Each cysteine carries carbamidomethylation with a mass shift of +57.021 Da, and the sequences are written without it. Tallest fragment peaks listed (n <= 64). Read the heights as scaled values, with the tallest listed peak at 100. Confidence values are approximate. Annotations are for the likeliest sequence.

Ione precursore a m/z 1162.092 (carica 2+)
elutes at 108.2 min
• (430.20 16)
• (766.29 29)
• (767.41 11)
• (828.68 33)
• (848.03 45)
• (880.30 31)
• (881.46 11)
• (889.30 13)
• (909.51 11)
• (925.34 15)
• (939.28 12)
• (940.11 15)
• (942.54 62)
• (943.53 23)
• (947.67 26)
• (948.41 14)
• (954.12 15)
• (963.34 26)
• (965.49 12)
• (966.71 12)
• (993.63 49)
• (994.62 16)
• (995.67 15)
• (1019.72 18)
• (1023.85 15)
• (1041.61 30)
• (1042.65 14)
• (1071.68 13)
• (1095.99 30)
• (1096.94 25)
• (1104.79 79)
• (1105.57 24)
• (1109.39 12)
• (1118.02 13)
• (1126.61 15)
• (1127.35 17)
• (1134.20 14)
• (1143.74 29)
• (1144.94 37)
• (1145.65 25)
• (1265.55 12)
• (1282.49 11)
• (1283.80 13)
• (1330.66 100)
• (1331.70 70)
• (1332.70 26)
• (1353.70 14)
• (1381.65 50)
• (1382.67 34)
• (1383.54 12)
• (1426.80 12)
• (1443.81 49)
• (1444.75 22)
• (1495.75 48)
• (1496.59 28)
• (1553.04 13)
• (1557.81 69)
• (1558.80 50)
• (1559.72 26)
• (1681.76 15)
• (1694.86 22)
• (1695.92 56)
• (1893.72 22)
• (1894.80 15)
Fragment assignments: 430.20 -> y4; 828.68 -> y8; 942.54 -> y9 +N; 1041.61 -> y10 +V; 1330.66 -> y12 +CE; 1443.81 -> y13 +I; 1557.81 -> y14 +N; 1694.86 -> y15 +H; 848.03 -> y15²⁺; 1019.72 -> y18²⁺ +LTE; 1104.79 -> y20²⁺ +GL; 766.29 -> b7; 880.30 -> b8 +N; 993.63 -> b9 +I; 1282.49 -> b11 +CE; 1381.65 -> b12 +V; 1495.75 -> b13 +N; 947.67 -> b17²⁺; 1426.80 -> y13-NH3; 954.12 -> y17-H2O²⁺; 1265.55 -> b11-NH3; 965.49 -> a9; 767.41 -> b7 iso1; 881.46 -> b8 iso1; 943.53 -> y9 iso1; 994.62 -> b9 iso1; 1042.65 -> y10 iso1; 1331.70 -> y12 iso1; 1382.67 -> b12 iso1; 1444.75 -> y13 iso1; 1496.59 -> b13 iso1; 1558.80 -> y14 iso1
Possible identities:
1. N(+0.98)GLLTEHNICEVNGQNVIGLK | good
Mods: deamidation on N1
Chemical formula: C98H163N29O34S
Calculated monoisotopic mass: 2322.1638 Da
Explained intensity: 64%
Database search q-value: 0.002

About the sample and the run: The sample comes from Canis lupus familiaris. Conditions of this sample: strain: MDCK; material: extracellular vesicles from conditioned medium; medium: MEM with 5% exosome-depleted FBS; extract: ultracentrifugation pellet, tryptic digest. Proteolysis: trypsin. Spectrometer: LTQ Orbitrap Elite. Fragment m/z values are accurate only to about 0.5.